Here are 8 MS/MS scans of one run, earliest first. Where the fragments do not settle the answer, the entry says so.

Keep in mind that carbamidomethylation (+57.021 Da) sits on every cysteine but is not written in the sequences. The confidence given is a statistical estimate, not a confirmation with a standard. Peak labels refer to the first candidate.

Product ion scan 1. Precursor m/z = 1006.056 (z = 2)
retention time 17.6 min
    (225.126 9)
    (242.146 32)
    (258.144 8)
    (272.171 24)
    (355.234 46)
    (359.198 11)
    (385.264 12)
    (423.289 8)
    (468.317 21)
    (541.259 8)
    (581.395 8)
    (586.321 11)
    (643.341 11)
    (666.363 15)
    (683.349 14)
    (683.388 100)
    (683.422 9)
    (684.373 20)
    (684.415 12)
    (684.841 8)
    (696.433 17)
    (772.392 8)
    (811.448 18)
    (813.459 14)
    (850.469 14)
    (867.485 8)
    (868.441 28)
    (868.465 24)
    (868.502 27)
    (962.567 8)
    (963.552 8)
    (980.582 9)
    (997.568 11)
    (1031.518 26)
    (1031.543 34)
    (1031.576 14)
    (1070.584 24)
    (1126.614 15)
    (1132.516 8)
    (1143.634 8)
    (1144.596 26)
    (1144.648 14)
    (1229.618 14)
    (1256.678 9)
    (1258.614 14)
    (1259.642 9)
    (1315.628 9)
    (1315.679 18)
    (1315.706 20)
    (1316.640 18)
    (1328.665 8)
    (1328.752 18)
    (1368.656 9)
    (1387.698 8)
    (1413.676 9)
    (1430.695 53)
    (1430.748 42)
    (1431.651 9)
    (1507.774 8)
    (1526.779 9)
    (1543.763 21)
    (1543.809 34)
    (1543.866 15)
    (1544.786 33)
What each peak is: y2 +PR = 272.171, y5 +SNL = 586.321, y6 +P = 683.388, y7 +Q = 811.448, y8 +G = 868.465, y9 +Y = 1031.518, y10 +L = 1144.596, y12 +GN = 1315.679, y13 +D = 1430.695, y14 +L = 1543.809, y14^2 = 772.392, b2 +LQ = 242.146, b3 +L = 355.234, b4 +L = 468.317, b5 +L = 581.395, b6 +D = 696.433, b8 +GN = 867.485, b9 +L = 980.582, b10 +Y = 1143.634, y6-NH3 = 666.363, y13-NH3 = 1413.676, y14-NH3 = 1526.779, b2-NH3 = 225.126, b8-NH3 = 850.469, b9-H2O = 962.567, b9-NH3 = 963.552, b10-NH3 = 1126.614
Best match: LQLLLDGNLYGQPSNLPR
How sure: 0.99
Neutral mass: 2010.097 Da; Stretches of unproven order: L1-Q2, G7-N8, S14-L16, P17-R18

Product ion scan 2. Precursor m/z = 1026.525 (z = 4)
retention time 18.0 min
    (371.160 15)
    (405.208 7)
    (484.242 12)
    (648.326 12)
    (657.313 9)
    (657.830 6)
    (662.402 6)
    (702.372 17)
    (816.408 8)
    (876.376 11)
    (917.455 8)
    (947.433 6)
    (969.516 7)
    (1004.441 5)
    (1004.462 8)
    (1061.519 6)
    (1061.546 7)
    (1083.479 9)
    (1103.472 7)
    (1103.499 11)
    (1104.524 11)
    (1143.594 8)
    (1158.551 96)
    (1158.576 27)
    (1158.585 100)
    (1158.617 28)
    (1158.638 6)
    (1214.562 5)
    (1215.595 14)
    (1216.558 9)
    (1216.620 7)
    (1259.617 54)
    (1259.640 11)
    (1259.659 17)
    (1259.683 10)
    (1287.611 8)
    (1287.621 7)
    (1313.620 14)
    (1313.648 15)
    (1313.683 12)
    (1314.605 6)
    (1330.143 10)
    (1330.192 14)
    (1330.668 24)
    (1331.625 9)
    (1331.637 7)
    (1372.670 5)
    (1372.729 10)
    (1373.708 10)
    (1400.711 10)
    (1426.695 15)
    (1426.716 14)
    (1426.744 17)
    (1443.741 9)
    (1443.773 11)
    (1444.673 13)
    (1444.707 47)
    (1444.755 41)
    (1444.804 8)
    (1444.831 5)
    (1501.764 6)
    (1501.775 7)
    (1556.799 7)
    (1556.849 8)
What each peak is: y3 +TER = 405.208, y6 +PTV = 702.372, y7 +N = 816.408, y8 +T = 917.455, y10 +GS = 1061.519, y11 +P = 1158.576, y12 +T = 1259.617, y13 +I = 1372.729, y14 +A = 1443.741, y15 +I = 1556.849, y26^2 = 1330.143, b7 = 662.402, b9 +FC = 969.516, b13 = 1331.637, b14 +I = 1444.707, b26^2 = 1330.668, b13-H2O = 1313.620, b13-H2O^2 = 657.313, b14-H2O = 1426.716, b24-H2O^2 = 1215.595, internal PASDI = 484.242
Best match: VIGVVGHFCSSSTIPASDIYNDAGVIAITPGSTNPTVTER
How sure: 0.90
Neutral mass: 4102.071 Da; Stretches of unproven order: V1-H7, F8-C9, S10-T13, P15-V25, G31-S32, P35-V37, T38-R40

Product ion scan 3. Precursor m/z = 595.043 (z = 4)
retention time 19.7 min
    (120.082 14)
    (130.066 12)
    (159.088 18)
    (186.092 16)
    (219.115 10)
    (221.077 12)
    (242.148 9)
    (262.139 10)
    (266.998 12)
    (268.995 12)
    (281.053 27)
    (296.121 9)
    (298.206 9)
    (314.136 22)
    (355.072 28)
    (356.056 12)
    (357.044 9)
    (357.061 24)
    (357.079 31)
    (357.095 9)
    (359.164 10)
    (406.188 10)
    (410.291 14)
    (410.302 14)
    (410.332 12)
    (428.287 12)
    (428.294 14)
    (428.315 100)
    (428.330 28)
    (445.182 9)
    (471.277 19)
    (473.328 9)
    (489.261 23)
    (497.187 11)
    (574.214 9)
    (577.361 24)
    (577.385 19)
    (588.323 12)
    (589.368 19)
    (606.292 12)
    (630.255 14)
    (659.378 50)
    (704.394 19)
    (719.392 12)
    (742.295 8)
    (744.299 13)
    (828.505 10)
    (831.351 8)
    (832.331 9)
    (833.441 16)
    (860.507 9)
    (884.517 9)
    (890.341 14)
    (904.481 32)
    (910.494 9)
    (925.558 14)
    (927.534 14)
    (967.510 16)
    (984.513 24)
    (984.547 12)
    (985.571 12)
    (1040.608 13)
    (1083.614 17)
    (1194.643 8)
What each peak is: y2 +DK = 262.139, y4 +LN = 489.261, y6 +AV = 659.378, y8 +PK = 884.517, y9^2 +G = 471.277, y10 +V = 1040.608, F immonium = 120.082
Best match: ANMPNEM[+15.9949]EWAFVGPKAVLNDK
How sure: 0.50
Lower-ranked matches: ANM[+15.9949]PNEMEWAFVGPKAVLNDK (0.40)
The peaks do not settle the modification site.
Neutral mass: 2376.143 Da

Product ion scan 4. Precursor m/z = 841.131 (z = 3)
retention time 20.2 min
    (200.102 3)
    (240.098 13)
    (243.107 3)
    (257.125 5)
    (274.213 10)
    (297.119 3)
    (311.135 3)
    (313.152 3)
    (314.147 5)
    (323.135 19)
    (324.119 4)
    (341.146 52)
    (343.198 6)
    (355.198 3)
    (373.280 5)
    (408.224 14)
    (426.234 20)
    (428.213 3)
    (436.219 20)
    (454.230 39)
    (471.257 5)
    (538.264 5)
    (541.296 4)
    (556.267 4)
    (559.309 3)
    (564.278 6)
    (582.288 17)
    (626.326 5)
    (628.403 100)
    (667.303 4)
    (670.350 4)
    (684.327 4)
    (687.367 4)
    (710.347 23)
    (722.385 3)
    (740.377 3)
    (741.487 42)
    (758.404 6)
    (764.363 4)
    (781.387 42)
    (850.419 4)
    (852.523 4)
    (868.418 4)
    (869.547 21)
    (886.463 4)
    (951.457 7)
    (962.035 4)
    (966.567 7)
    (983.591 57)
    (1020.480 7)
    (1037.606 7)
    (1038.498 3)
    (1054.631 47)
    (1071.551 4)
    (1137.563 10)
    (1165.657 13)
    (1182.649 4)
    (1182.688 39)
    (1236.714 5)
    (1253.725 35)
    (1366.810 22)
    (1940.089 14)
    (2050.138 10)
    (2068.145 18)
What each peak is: y19 = 1940.089, y20 +Q = 2068.145, b2 +[-17.0265]-QQ = 240.098, b3 +T = 341.146, b4 +L = 454.230, b5 +Q = 582.288, b6 +Q = 710.347, b7 +A = 781.387, b8 +S = 868.418, y19-NH3^2 = 962.035, y20-H2O = 2050.138, b3-H2O = 323.135, b3-NH3 = 324.119, b4-H2O = 436.219, b5-H2O = 564.278, b7-NH3 = 764.363, b9-H2O = 951.457, b10-H2O = 1038.498, a3 = 313.152, a4 = 426.234, internal QAN = 314.147, internal QTL = 343.198, internal PSAV = 355.198, internal QTLQ = 471.257
Best match: [-17.0265]-QQTLQQASTSILAQANQLPSAVLK
How sure: 0.90
Neutral mass: 2520.371 Da; Stretches of unproven order: Q1-Q2, T9-K24

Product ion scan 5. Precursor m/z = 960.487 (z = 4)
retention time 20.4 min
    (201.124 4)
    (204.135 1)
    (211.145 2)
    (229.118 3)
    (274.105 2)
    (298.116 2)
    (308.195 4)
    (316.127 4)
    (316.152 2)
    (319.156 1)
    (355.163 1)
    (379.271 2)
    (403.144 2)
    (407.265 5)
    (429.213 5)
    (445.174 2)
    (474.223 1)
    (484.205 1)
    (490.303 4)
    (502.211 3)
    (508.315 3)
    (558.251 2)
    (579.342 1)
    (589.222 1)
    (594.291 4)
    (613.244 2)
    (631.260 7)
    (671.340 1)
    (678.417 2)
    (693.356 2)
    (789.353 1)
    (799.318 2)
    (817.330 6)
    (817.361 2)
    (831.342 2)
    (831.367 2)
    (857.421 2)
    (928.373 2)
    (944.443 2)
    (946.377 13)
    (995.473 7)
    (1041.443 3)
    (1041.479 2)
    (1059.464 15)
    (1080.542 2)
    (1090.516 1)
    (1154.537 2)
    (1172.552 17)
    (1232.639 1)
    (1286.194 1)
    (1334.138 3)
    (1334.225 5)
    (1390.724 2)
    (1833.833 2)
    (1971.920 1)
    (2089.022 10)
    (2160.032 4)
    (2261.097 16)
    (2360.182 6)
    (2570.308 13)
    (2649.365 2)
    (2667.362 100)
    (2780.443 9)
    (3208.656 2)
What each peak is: y2 +GK = 204.135, y3 +D = 319.156, y5 +FQ = 594.291, y6 +V = 693.356, y9 +PHY = 1090.516, y15 = 1833.833, y17^2 +GV = 995.473, y18 +V = 2089.022, y19 +A = 2160.032, y19^2 = 1080.542, y20 +T = 2261.097, y21 +V = 2360.182, y23 +PL = 2570.308, y24 +P = 2667.362, y25 +L = 2780.443, y25^2 = 1390.724, y28 +WEI = 3208.656, b2 +DL = 229.118, b3 +S = 316.152, b5 +GE = 502.211, b6 +E = 631.260, b7 +W = 817.330, b8 +E = 946.377, b9 +I = 1059.464, b10 +L = 1172.552, y4-H2O = 429.213, y17-H2O = 1971.920, y24-H2O = 2649.365, b4-H2O = 355.163, b5-H2O = 484.205, b6-H2O = 613.244, b7-H2O = 799.318, b8-H2O = 928.373, b9-H2O = 1041.443, b10-H2O = 1154.537, a2 = 201.124, a5 = 474.223, internal LP = 211.145, internal SGE = 274.105, internal EW-H2O = 298.116, internal LPP = 308.195, internal EW = 316.127, internal SGEE = 403.144, internal PPLV = 407.265, internal EEW = 445.174, internal PPLVT = 508.315
Best match: DLSGEEWEILPPLVTAVGVNDQTERPHYVFQDGK
How sure: 0.99
Neutral mass: 3837.919 Da; Stretches of unproven order: D1-L2, G4-E5, P12-L13, G18-V19, N20-R25, P26-Y28, F30-Q31, G33-K34

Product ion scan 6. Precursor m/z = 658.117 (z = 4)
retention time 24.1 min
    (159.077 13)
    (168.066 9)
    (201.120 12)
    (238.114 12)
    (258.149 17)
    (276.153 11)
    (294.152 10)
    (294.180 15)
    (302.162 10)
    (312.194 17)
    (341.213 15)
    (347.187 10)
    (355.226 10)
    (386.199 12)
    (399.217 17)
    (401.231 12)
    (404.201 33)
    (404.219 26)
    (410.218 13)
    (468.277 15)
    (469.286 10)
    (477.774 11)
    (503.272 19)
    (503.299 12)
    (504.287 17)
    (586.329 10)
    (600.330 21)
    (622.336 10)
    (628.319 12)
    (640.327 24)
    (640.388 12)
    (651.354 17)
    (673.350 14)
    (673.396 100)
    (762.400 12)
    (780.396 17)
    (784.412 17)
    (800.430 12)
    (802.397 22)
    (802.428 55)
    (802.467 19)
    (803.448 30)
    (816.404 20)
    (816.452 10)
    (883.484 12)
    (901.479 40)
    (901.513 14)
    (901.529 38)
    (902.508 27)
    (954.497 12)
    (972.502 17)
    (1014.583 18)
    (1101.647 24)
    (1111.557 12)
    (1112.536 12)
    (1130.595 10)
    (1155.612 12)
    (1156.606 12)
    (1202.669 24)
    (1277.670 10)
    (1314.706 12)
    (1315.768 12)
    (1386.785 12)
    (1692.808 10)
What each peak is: y2 +EK = 276.153, y3 +A = 347.187, y4 +G = 404.219, y7 +GLV = 673.396, y8 +E = 802.428, y9 +V = 901.513, y10 +I = 1014.583, y12 +TS = 1202.669, y13 +I = 1315.768, y14 +A = 1386.785, b2 +AS = 159.077, b9 = 816.404, b15 = 1314.706, y2-H2O = 258.149, y4-H2O = 386.199, y8-H2O = 784.412, y9-H2O = 883.484, b3-H2O = 238.114, b7-H2O = 640.327, internal PIT-H2O = 294.180, internal PIT = 312.194
Best match: ASPITSTTGLGSGLAITSIVEGLVGAEK
How sure: 0.90
Neutral mass: 2628.439 Da; Stretches of unproven order: A1-S2, P3-G9, L10-L14, T17-S18, G22-V24, E27-K28

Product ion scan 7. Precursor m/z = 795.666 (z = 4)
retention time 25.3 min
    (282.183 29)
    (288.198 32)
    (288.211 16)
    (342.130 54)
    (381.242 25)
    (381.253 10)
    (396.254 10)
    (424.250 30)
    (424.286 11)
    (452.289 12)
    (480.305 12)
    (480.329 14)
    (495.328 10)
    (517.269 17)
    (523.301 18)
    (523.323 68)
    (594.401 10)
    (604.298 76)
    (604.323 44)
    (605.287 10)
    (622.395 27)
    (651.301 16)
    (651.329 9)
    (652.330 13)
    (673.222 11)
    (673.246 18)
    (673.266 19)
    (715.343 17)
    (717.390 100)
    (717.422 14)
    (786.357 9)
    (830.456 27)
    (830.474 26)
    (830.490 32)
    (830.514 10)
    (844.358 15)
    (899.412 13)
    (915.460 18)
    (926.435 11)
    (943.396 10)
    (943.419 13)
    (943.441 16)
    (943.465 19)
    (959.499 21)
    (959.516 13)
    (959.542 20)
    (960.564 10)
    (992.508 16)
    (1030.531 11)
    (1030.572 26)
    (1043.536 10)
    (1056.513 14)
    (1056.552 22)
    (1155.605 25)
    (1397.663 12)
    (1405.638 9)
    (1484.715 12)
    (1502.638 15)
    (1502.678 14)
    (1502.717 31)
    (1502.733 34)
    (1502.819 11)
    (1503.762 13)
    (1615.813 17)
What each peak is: y2 +LR = 288.198, y4 +ND = 517.269, y5 +S = 604.298, y6 +I = 717.390, y7 +I = 830.474, y8 +E = 959.516, y9 +A = 1030.572, y12 +EDM = 1405.638, y13 +P = 1502.717, y14 +L = 1615.813, y17^2 +GNV = 943.465, b5 = 424.250, b6 +V = 523.323, b7 +V = 622.395, y13-H2O = 1484.715, a6 = 495.328, a7 = 594.401, internal API = 282.183, internal PED = 342.130, internal PEDMAE = 673.246
Best match: AAPIAVVPFGWQGGNVLPEDMAEIISNDLR
How sure: 0.90
Neutral mass: 3178.635 Da; Stretches of unproven order: A1-A5, P8-G13, G14-V16, E19-M21, N27-D28, L29-R30

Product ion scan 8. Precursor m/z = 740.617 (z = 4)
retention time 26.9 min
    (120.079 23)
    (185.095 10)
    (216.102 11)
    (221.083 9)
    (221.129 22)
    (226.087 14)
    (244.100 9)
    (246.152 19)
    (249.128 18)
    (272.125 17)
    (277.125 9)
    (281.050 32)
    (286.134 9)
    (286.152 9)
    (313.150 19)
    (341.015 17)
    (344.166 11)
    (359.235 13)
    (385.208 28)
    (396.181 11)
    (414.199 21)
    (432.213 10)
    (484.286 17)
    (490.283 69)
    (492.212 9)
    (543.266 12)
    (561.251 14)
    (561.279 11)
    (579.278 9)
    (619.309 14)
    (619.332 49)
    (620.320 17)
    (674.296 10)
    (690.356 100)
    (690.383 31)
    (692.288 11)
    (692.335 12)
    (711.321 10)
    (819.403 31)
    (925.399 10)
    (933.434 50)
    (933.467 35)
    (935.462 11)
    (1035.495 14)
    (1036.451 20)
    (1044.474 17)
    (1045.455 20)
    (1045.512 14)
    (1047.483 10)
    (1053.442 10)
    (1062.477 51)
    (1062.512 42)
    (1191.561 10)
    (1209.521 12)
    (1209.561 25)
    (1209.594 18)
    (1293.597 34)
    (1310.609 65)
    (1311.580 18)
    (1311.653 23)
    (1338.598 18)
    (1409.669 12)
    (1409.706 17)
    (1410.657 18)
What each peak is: y2 +AR = 246.152, y3 +I = 359.235, y4 +M = 490.283, y5 +E = 619.332, y6 +A = 690.356, y7 +E = 819.403, y8 +N = 933.434, y9 +E = 1062.477, y10 +F = 1209.561, y11 +T = 1310.609, y12 +V = 1409.669, b5 = 432.213, b6 +F = 579.278, b9 +MTN = 925.399, b13 = 1338.598, y9-H2O = 1044.474, y9-NH3 = 1045.455, y10-H2O = 1191.561, y11-NH3 = 1293.597, b4-H2O = 313.150, b5-H2O = 414.199, b10-NH3 = 1036.451, internal GDV = 272.125, internal IGDV = 385.208, internal TFEN = 492.212, F immonium = 120.079
Best match: GATTTFMTNQIGDVLVTFENEAEMIAR
How sure: 0.99
Neutral mass: 2958.439 Da; Stretches of unproven order: G1-T5, M7-N9, Q10-D13, V14-L15, A26-R27

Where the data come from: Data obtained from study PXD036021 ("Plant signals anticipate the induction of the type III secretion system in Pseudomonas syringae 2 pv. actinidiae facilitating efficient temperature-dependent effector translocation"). Sample from Pseudomonas syringae. The proteins had been digested by trypsin. Instrument used: TripleTOF 5600.